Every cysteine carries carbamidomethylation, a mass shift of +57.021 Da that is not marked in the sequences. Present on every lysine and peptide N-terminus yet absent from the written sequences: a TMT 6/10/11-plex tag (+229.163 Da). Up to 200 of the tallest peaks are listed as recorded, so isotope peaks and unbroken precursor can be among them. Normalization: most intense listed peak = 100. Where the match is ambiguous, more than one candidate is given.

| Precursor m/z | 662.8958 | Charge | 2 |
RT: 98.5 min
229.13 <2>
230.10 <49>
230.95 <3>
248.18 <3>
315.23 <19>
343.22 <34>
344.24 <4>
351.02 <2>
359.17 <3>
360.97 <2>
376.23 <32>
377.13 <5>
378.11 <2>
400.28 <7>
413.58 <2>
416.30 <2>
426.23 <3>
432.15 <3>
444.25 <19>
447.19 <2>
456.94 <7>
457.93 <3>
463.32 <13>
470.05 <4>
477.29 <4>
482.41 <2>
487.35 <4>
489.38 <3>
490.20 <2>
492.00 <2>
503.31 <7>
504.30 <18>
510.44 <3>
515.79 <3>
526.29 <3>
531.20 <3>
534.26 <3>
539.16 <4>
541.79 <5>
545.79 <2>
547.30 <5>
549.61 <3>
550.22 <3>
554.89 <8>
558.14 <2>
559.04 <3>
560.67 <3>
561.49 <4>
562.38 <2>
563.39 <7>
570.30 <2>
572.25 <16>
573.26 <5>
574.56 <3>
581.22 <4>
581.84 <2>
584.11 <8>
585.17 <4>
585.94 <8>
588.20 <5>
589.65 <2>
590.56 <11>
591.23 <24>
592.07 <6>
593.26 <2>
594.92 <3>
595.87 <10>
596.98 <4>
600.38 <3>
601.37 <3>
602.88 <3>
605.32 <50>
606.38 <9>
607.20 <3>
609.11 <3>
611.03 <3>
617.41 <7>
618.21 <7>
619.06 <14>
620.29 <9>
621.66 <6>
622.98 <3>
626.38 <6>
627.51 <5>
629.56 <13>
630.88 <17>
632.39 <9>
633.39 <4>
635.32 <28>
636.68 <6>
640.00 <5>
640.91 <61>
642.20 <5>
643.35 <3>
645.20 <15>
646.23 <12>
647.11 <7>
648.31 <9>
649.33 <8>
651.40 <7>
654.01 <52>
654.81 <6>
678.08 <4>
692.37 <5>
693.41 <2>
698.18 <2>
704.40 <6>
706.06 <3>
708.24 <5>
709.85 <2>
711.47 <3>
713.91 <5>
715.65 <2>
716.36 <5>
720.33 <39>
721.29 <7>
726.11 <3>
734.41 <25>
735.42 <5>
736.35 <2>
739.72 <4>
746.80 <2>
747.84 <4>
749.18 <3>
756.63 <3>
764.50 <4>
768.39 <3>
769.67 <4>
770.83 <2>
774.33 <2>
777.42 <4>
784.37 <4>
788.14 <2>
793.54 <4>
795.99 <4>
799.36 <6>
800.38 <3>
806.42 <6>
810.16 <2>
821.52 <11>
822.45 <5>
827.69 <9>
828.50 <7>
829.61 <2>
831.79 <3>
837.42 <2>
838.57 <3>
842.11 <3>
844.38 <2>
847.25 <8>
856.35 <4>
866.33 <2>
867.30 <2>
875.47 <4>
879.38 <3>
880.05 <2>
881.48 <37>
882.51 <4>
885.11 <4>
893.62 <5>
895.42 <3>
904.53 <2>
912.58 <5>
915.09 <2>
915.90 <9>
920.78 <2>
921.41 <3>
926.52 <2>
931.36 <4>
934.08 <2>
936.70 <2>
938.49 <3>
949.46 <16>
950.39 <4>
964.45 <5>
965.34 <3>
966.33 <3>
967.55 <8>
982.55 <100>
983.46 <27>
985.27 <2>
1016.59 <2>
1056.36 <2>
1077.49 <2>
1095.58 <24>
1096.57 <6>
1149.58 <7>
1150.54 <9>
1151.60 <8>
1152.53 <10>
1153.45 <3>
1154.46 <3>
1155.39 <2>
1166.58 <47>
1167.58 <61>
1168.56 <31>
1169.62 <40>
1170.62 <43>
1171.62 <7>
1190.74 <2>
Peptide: ITFETQK (very high, 99%)
Modifications: only the fixed ones | Cleavages seen: 6 of 6 | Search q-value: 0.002 | Protein's organism: Mus musculus | Measured neutral mass: 1323.777 Da | Residues the ladder does not order: none
What each peak is: 315.23 = a1; 343.22 = b1; 376.23 = y1; 377.13 = y1 M+1; 416.30 = a2; 426.23 = b2-H2O; 444.25 = b2; 504.30 = y2; 591.23 = b3; 592.07 = b3 M+1; 605.32 = y3; 606.38 = y3 M+1; 654.01 = prec-H2O²⁺; 716.36 = y4-H2O; 720.33 = b4; 721.29 = b4 M+1; 734.41 = y4; 735.42 = y4 M+1; 821.52 = b5; 822.45 = b5 M+1; 881.48 = y5; 882.51 = y5 M+1; 949.46 = b6; 950.39 = b6 M+1; 964.45 = y6-H2O; 965.34 = y6-H2O M+1; 982.55 = y6; 983.46 = y6 M+1

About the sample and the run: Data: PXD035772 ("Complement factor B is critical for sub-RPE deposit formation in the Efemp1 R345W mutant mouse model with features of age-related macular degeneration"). The sample under study is from Mus musculus. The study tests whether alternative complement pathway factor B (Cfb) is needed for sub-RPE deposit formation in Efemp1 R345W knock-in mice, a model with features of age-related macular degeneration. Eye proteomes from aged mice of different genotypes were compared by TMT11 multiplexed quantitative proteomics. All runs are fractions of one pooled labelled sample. Protease used: trypsin. Mass spectrometer Orbitrap Fusion Lumos, fragmentation CID. The fragment scans are low resolution (about ±0.5 m/z).